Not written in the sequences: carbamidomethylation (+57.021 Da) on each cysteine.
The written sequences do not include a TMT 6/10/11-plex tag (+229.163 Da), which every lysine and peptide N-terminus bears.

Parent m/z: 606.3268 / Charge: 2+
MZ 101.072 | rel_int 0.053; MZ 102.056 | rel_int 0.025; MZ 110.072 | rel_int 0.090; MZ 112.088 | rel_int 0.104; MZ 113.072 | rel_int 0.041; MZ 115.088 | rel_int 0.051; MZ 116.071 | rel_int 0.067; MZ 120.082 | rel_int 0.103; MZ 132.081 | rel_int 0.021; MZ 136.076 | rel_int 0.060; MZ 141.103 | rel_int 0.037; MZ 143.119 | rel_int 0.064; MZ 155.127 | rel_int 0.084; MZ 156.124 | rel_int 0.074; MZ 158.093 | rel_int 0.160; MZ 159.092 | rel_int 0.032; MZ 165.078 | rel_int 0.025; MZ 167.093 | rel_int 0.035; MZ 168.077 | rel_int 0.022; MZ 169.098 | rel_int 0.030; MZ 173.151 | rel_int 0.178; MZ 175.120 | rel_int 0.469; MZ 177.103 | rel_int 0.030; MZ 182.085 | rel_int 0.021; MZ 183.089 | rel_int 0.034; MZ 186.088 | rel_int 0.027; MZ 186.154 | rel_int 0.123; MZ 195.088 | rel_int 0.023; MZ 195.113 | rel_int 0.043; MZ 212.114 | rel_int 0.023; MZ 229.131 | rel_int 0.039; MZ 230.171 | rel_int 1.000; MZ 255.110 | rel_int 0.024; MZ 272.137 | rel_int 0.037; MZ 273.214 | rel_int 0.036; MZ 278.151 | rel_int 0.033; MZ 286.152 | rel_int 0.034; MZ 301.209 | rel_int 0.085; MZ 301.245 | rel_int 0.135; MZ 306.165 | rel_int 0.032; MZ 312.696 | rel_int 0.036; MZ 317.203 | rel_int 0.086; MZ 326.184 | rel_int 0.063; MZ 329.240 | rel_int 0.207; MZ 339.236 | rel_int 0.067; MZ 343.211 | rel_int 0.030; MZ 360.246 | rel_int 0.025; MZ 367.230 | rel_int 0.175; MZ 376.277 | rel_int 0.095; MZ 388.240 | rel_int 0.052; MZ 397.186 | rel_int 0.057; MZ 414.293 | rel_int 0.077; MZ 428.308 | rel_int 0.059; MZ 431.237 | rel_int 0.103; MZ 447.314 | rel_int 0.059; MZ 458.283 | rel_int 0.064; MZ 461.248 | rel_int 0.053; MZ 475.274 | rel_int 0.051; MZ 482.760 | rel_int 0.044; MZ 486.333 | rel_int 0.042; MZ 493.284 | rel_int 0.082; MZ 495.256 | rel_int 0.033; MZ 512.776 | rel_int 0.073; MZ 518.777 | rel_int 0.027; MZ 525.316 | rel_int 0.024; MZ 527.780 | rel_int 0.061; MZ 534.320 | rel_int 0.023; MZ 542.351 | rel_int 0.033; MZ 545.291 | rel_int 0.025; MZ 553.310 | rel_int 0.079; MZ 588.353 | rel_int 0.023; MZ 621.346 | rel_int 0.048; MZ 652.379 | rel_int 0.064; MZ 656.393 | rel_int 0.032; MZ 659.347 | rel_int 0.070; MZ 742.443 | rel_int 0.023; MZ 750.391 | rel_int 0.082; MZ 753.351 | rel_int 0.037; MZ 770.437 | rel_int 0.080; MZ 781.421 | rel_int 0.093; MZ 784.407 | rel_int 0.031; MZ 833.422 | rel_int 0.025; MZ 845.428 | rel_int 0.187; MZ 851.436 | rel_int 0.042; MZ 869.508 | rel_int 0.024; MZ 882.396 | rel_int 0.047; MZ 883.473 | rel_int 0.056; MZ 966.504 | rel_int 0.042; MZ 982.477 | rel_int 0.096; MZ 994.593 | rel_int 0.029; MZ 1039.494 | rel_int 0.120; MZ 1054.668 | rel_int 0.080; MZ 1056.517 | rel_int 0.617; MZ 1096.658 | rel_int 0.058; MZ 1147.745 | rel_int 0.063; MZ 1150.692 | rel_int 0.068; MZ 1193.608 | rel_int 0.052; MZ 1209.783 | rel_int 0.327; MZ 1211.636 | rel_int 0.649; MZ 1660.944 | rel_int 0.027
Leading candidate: HWVEQGAR
Match confidence: high
Theoretical neutral mass: 1210.6410 Da; Precursor error: -1.6 ppm; Matched intensity: 33%; Cleavages seen: 6 of 7; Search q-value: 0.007; Neutral mass: 1210.639 Da
Peak identities:
mz,ion
101.072,Imm-Q
102.056,Imm-E
110.072,Imm-H
112.088,Imm-R-17
158.093,y1-17
159.092,Imm-W
175.120,y1
229.131,y2-17
230.171,cleaved tag
286.152,y3-17
339.236,a1
367.230,b1
431.237,y4
525.316,a2
553.310,b2
652.379,b3
659.347,y6
781.421,b4
845.428,y7
966.504,b6

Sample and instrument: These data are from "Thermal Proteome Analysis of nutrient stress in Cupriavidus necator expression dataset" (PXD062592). Organism(s): Cupriavidus necator H16. The sample: strain: H16; material: cells. The sample was digested using trypsin. For these measurements the instrument was Q Exactive. These are deconvoluted peaks, so an ion of higher charge, the precursor included, can appear at its 1+ m/z.